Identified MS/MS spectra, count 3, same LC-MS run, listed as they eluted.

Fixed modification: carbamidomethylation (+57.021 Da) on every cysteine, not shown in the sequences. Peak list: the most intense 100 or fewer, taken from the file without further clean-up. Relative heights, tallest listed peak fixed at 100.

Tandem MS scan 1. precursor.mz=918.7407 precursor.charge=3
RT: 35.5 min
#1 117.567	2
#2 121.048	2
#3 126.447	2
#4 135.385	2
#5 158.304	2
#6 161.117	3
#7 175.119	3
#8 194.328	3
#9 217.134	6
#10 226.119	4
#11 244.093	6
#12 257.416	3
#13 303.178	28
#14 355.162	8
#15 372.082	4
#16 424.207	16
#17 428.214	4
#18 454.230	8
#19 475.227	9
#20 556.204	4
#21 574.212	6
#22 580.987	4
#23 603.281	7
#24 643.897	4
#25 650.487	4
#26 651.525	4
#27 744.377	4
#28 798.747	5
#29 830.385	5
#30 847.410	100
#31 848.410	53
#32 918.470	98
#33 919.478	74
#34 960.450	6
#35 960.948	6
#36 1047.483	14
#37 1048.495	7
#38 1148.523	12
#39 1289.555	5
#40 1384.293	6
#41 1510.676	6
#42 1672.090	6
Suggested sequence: SSSSSSSPEPQEVTDTTEAPFQGDQR
Conf.: 90%
Mods: none | Theoretical neutral mass: 2753.1900 Da | Neutral mass: 2753.200 Da | Order not shown by the fragments: S1-V13, T14-T16, E18-A19, P20-F21, G23-D24
Annotation: y1 at 175.119 | int. PQ at 226.119 | b3-H2O at 244.093 | y2 at 303.178 | int. EPQ at 355.162 | y7++ at 424.207 | int. PQEV at 454.230 | y4 at 475.227 | y5 at 603.281 | y7-NH3 at 830.385 | y7 at 847.410 | y7 isotope at 848.410 | y9 at 1047.483 | y9 isotope at 1048.495 | y10 at 1148.523 | b13 at 1289.555

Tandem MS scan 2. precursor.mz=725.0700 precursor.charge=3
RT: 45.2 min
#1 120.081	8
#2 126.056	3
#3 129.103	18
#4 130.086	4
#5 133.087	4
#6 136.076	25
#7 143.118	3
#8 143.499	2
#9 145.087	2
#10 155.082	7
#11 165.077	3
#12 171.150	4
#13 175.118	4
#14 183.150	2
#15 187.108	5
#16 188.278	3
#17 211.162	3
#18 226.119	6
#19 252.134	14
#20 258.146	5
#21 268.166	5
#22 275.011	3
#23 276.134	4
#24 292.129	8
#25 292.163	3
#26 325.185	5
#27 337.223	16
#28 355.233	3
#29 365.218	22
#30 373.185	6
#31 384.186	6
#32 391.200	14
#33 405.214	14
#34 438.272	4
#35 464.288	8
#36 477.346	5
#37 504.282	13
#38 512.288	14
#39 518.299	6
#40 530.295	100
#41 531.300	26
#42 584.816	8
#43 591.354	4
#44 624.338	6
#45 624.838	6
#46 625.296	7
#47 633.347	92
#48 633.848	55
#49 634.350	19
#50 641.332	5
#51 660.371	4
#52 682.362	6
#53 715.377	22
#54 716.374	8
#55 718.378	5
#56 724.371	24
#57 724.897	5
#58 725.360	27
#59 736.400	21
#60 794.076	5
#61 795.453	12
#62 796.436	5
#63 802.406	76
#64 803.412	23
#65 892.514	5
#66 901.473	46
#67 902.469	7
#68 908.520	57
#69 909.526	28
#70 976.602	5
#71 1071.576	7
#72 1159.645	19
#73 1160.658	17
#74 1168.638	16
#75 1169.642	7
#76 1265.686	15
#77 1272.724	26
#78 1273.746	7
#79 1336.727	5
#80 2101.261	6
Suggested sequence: YKVYQLLPPGIVSGQPGTQK
Conf.: 99%
Mods: none | Theoretical neutral mass: 2172.1943 Da | Neutral mass: 2172.188 Da | Order not shown by the fragments: Y1-K2, V3-Q5, G14-Q15, P16-K20
Annotation: y1-H2O at 129.103 | y1-NH3 at 130.086 | Imm-Y at 136.076 | int. PG at 155.082 | int. VS at 187.108 | int. QP at 226.119 | int. PPG at 252.134 | y2-NH3 at 258.146 | int. PGI at 268.166 | int. YQ at 292.129 | b2 at 292.163 | int. QLL at 355.233 | int. LPPG at 365.218 | int. QPGT at 384.186 | int. VYQ at 391.200 | int. YQL at 405.214 | int. PPGIV at 464.288 | int. VYQL at 504.282 | y5-H2O at 512.288 | int. YQLL at 518.299 | y5 at 530.295 | y5 isotope at 531.300 | y12++ at 584.816 | y13-H2O++ at 624.338 | y13-H2O++ isotope at 624.838 | y13++ at 633.347 | y13++ isotope at 633.848 | y13++ 2nd isotope at 634.350 | y6-NH3 at 641.332 | b5 at 682.362 | y7 at 715.377 | y7 isotope at 716.374 | b6 at 795.453 | y8 at 802.406 | y8 isotope at 803.412 | y9 at 901.473 | y9 isotope at 902.469 | b7 at 908.520 | b7 isotope at 909.526 | y11 at 1071.576 | b10 at 1159.645 | b10 isotope at 1160.658 | y12 at 1168.638 | y12 isotope at 1169.642 | y13 at 1265.686 | b11 at 1272.724

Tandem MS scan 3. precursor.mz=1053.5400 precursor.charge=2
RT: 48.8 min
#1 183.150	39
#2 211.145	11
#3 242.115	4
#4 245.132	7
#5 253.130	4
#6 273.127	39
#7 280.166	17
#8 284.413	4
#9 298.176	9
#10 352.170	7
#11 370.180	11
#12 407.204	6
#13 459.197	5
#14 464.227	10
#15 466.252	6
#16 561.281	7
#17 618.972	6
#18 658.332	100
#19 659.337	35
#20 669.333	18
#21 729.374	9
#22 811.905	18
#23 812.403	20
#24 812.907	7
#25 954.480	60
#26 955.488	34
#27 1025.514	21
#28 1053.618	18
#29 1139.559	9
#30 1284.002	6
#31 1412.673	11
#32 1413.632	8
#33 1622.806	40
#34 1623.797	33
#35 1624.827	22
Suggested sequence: LCPIPISWNAPQAPPGPGPH
Conf.: 90%
Mods: only the fixed ones | Theoretical neutral mass: 2105.0517 Da | Neutral mass: 2105.065 Da | Order not shown by the fragments: L1-I4, P5-I6, S7-W8, P11-Q12, P17-G18, P19-H20
Annotation: int. PI-CO at 183.150 | int. PI at 211.145 | y2 at 253.130 | int. PIS-H2O at 280.166 | int. PIS at 298.176 | y4 at 407.204 | int. SWNA at 459.197 | y5 at 464.227 | b4-H2O at 466.252 | y6 at 561.281 | y7 at 658.332 | y7 isotope at 659.337 | int. PISWNA at 669.333 | y8 at 729.374 | y16++ at 811.905 | y16++ isotope at 812.403 | y16++ 2nd isotope at 812.907 | y10 at 954.480 | y10 isotope at 955.488 | y11 at 1025.514 | y12 at 1139.559 | y14 at 1412.673 | y16 at 1622.806 | y16 isotope at 1623.797 | b15-H2O at 1624.827

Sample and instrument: The sample was prepared from Homo sapiens. Note that fragmentation was by HCD.